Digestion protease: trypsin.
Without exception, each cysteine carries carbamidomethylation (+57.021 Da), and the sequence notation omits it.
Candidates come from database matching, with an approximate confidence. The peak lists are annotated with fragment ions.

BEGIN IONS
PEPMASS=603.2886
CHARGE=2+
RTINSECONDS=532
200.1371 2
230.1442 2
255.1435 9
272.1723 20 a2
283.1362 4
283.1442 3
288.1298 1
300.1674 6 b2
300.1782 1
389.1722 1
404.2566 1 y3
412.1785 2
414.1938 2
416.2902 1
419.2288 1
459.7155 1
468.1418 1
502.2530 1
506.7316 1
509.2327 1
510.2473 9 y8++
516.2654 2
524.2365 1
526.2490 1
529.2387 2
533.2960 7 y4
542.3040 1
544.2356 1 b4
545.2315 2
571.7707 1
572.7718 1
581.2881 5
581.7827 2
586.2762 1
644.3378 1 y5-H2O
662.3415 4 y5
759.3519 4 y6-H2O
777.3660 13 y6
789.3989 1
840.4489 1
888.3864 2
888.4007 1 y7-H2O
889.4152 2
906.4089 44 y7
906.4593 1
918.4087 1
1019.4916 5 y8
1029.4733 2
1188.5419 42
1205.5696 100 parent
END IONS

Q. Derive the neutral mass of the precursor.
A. In daltons, 1204.563, from (m/z − 1.00728) × 2.

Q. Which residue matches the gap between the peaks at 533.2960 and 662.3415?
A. Measured gap 129.0455 versus residue mass 129.0426: a match to glutamate (E).

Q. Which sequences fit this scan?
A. WIEDEETKR
Probability: 0.99
Other possibilities: n/a

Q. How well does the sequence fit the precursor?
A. The deviation from the calculated m/z of 603.2935 is -8.1 ppm.